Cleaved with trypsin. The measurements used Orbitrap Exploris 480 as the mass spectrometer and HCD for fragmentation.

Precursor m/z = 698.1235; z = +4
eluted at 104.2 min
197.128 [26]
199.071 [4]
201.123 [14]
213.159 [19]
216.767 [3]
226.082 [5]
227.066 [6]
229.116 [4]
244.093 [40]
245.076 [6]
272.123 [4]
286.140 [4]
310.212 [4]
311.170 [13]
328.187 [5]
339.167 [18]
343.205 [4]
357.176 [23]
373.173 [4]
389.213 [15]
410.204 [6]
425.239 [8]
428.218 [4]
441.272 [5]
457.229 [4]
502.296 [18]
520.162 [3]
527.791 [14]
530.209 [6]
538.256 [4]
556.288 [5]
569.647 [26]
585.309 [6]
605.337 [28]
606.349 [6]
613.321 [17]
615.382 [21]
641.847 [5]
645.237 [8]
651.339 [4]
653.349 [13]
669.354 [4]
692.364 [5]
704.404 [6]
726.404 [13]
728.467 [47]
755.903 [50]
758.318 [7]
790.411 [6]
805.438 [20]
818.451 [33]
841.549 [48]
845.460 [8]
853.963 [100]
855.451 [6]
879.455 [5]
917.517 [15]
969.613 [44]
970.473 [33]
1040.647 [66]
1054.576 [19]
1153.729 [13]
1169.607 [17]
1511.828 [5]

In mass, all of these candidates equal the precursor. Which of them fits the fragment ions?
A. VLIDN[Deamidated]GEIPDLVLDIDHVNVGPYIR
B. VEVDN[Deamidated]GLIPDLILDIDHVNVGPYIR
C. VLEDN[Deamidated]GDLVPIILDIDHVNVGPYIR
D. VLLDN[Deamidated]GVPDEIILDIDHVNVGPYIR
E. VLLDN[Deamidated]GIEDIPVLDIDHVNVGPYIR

Answer E: VLLDN[Deamidated]GIEDIPVLDIDHVNVGPYIR. Matched b and y ions: 17 for A, 12 for B, 12 for C, 15 for D and 20 for E.

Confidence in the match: secure, 98%
Peaks accounted for:
| m/z | ion |
|---|---|
| 197.128 | PV internal |
| 201.123 | LD-CO internal |
| 213.159 | b2 |
| 227.066 | ED-H2O internal |
| 229.116 | LD internal |
| 245.076 | ED internal |
| 286.140 | N[Deamidated]GI internal |
| 310.212 | IPV internal |
| 328.187 | VLD internal |
| 425.239 | DIPV internal |
| 441.272 | b4 |
| 457.229 | LLDN[Deamidated] internal |
| 527.791 | y9²⁺ |
| 556.288 | b5 |
| 569.647 | y15³⁺ |
| 585.309 | y10²⁺ |
| 605.337 | y5 |
| 613.321 | b6 |
| 641.847 | y11²⁺ |
| 653.349 | PVLDID internal |
| 704.404 | y6 |
| 726.404 | b7 |
| 755.903 | y13²⁺ |
| 805.438 | y14²⁺ |
| 818.451 | y7 |
| 845.460 | y15-NH3²⁺ |
| 853.963 | y15²⁺ |
| 855.451 | b8 |
| 917.517 | y8 |
| 970.473 | b9 |
| 1054.576 | y9 |
| 1169.607 | y10 |